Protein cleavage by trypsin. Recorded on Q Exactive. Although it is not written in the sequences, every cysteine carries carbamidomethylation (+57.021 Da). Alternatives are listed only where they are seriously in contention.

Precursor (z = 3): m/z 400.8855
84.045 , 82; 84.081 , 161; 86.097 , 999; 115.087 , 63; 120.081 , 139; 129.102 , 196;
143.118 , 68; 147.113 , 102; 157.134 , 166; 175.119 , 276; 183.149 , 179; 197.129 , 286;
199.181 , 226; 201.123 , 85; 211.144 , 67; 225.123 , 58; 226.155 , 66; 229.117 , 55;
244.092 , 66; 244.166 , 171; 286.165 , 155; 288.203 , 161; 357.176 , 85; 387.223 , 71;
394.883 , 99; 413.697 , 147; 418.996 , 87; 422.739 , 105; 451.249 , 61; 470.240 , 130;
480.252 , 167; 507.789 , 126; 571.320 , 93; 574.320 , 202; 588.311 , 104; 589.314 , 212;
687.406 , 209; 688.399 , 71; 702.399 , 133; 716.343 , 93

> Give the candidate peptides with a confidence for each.
QLDAMRELPK (almost certain, 99%)

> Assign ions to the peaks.
84.045 → Imm-E-H2O
84.081 → Imm-K-NH3
86.097 → Imm-L/I
129.102 → y1-H2O
147.113 → y1
225.123 → b2-NH3
226.155 → y2-H2O
244.166 → y2
357.176 → b3
387.223 → y6 2+
394.883 → prec-H2O 3+
413.697 → b7-H2O 2+
422.739 → y7 2+
470.240 → b8-H2O 2+
480.252 → y8 2+

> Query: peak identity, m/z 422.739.
It is y7 2+ at m/z 422.739: the last 7 residues (AMRELPK), charge 2+.

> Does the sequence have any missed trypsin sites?
1 altogether: after R6.

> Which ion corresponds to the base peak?
For m/z 86.097, the assignment is Imm-L/I: the immonium ion of leucine or isoleucine.